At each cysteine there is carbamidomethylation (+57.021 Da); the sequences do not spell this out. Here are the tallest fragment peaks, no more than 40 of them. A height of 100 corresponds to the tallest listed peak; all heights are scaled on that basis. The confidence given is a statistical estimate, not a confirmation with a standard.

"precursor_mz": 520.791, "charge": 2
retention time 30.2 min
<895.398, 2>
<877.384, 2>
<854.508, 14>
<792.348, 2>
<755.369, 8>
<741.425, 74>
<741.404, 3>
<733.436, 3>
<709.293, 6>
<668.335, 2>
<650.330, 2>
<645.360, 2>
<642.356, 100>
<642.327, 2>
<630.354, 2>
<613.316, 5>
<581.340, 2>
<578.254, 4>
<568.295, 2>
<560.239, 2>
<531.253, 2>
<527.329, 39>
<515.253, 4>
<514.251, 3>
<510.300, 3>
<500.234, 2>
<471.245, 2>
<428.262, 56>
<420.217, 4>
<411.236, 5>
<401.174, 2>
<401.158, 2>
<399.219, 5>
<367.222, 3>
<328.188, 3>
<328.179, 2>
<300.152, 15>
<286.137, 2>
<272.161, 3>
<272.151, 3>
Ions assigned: y4 428.262; y5 +V 527.329; y6 +D 642.356; y7 +V 741.425; y8 +I 854.508; b3 +GEI 300.152; b4 +V 399.219; b5 +D 514.251; b6 +V 613.316; y4-NH3 411.236; y5-NH3 510.300; a3 272.161; internal IVD 328.188
Putative peptide: GEIVDVPVGR
Match confidence: 99%
Formula: C45H77N13O15
Monoisotopic mass: 1039.5662 Da
Share of listed intensity explained: 82%
Bond coverage: 5 of 9
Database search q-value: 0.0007
Termini: one end was not made by the enzyme
Stretches of unproven order: G1-E2, P7-R10

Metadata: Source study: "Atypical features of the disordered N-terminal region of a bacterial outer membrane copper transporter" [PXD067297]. The sample material stems from Caulobacter vibrioides NA1000. Experimental condition: strain: NA1000; medium: PYE. Proteolysis was carried out with trypsin. The spectra were recorded on timsTOF Pro.